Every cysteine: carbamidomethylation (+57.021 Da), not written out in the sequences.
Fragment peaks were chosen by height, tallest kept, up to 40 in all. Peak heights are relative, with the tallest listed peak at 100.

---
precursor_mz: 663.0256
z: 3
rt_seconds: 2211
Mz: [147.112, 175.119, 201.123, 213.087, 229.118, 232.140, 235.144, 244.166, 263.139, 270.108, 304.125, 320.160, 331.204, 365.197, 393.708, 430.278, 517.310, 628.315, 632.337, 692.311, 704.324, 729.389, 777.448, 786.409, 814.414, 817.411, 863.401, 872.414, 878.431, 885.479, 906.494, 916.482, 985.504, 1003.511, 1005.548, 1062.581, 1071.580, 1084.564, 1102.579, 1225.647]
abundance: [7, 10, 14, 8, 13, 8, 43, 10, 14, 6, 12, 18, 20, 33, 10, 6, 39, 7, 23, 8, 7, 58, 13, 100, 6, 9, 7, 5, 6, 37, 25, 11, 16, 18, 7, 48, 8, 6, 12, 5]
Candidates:
  IDMTDKLVSVVGPDSVVGR [0.90]
Modified residues: none
Elemental formula: C85H147N23O29S
Bonds covered: 14 of 18
Neutral mass: 1986.055 Da
Stretches of unproven order: I1-D2, M3-K6
Explained peaks: 175.119 -> y(1); 201.123 -> a(2); 213.087 -> internal-PD; 229.118 -> b(2); 232.140 -> y(2); 270.108 -> internal-GPD; 331.204 -> y(3); 365.197 -> y(7)²⁺; 393.708 -> y(8)²⁺; 430.278 -> y(4); 517.310 -> y(5); 632.337 -> y(6); 704.324 -> b(6); 729.389 -> y(7); 786.409 -> y(8); 817.411 -> b(7); 885.479 -> y(9); 916.482 -> b(8); 985.504 -> b(9)-H2O; 1003.511 -> b(9); 1071.580 -> y(11); 1084.564 -> b(10)-H2O; 1102.579 -> b(10)

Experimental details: Sample from Pocillopora acuta. Proteins were subjected to digestion with trypsin. Precursors were fragmented using HCD; instrument: Q Exactive HF.